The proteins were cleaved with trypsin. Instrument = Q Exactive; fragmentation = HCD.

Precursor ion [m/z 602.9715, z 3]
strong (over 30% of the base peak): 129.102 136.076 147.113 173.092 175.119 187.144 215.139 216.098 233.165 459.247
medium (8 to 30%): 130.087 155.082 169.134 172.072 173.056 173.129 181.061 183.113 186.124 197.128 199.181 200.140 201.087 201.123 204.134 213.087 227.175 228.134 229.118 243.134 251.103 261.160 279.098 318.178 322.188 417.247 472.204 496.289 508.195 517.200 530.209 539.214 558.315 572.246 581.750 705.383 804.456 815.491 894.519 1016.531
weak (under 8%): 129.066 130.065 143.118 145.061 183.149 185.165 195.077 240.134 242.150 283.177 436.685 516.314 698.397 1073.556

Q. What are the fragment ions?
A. 175.119 -> y1, 233.165 -> a2, 261.160 -> b2, 322.188 -> y2, 459.247 -> y3, 558.315 -> y4, 705.383 -> y5, 804.456 -> y6, 1016.531 -> y8, 1073.556 -> y9

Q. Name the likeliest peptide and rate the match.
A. FISQSNGGPDVFVHFR
Reliability: 99%

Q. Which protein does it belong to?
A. Cold-shock protein (DYL72_00450, A0A191W407), residues 20 to 35.

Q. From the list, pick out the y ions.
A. y1, y2, y3, y4, y5, y6, y8 and y9.